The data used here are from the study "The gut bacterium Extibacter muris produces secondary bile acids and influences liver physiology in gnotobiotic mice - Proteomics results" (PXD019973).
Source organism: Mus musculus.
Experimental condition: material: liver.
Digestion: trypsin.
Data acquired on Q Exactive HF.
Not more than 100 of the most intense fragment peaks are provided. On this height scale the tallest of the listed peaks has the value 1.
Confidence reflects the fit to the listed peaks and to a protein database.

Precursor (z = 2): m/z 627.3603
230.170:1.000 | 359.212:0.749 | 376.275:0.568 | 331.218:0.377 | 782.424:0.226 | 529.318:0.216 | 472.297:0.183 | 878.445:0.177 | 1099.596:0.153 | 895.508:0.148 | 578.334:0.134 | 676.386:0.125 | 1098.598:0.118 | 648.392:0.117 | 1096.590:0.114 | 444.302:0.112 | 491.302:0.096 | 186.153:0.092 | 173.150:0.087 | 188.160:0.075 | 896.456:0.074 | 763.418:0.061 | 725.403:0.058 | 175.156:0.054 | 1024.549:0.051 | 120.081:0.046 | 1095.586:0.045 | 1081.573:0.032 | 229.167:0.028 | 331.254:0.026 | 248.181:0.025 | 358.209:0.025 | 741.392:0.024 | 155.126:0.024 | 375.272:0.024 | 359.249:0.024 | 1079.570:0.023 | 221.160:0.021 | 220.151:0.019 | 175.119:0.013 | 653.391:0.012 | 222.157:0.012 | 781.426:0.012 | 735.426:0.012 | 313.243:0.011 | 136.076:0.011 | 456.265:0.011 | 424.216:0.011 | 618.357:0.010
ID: [+229.1629]-EIGFSDK[+229.1629]
Match confidence: secure
Could also be: none in contention
Modifications: a TMT 6/10/11-plex tag on the N-terminus and a TMT 6/10/11-plex tag on K7; Formula: C51[13C]8H94N10[15N]2O17; Theoretical neutral mass: 1252.7069 Da; Precursor error: -0.7 ppm; Bonds covered: 6 of 6; Protein match: Carbamoyl-phosphate synthase [ammonia], mitochondrial (Cps1, Q8C196); Protein's organism: Mus musculus
Interpreted peaks: 120.08 imm F, 230.17 whole tag, 331.22 a1+, 359.21 b1+, 359.25 y1-NH3+, 376.28 y1+, 444.30 a2+, 472.30 b2+, 491.30 y2+, 529.32 b3+, 578.33 y3+, 618.36 precursor-H2O++, 648.39 a4+, 676.39 b4+, 725.40 y4+, 735.43 a5+, 763.42 b5+, 782.42 y5+, 878.45 b6+, 895.51 y6+